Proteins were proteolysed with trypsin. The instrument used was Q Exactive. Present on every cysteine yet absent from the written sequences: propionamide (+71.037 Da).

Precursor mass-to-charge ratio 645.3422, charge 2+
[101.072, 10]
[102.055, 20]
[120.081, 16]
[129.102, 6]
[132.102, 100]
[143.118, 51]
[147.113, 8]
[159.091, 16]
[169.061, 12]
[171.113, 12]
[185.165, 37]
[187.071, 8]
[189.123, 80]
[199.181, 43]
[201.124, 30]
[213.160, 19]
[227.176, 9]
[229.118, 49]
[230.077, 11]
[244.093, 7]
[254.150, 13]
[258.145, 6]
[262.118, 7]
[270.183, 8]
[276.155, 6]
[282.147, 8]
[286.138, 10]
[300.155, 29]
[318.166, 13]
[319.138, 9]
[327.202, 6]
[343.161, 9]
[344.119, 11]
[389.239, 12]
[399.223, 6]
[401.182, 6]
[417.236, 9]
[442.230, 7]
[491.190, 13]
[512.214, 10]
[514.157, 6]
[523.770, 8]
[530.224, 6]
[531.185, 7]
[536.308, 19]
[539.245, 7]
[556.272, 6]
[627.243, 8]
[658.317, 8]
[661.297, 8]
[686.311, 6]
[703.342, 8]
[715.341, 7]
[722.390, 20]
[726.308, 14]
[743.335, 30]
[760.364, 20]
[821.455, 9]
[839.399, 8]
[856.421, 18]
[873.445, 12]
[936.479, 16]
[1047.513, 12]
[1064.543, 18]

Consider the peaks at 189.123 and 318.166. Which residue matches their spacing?
The interval measures 129.043 and matches glutamate (E), residue mass 129.043.

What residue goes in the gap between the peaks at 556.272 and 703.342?
Observed 147.070, residue mass 147.068, matched to phenylalanine (F).

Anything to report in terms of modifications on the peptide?
No modification to report.

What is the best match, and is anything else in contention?
#1 VINDNFGIVEGL | 0.99

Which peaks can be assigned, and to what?
imm E at 102.055, imm F at 120.081, y1+ at 132.102, internal EG-H2O at 169.061, y2-H2O+ at 171.113, a2+ at 185.165, internal EG at 187.071, y2+ at 189.123, internal VE-CO at 201.124, b2+ at 213.160, internal VE at 229.118, internal ND at 230.077, internal NF at 262.118, internal GIV at 270.183, internal VEG at 286.138, y3-H2O+ at 300.155, y3+ at 318.166, internal NFG at 319.138, b3+ at 327.202, internal IND at 343.161, internal NDN at 344.119, y4-H2O+ at 399.223, y4+ at 417.236, b4+ at 442.230, internal NDNF at 491.190, b5-NH3+ at 539.245, b5+ at 556.272, b6-NH3+ at 686.311, b6+ at 703.342, b7-NH3+ at 743.335, b7+ at 760.364, b8-NH3+ at 856.421, b8+ at 873.445

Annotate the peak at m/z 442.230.
Assignment for m/z 442.230: b4+, i.e. the first 4 residues (VIND), charge 1+.

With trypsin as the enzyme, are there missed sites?
The peptide contains none.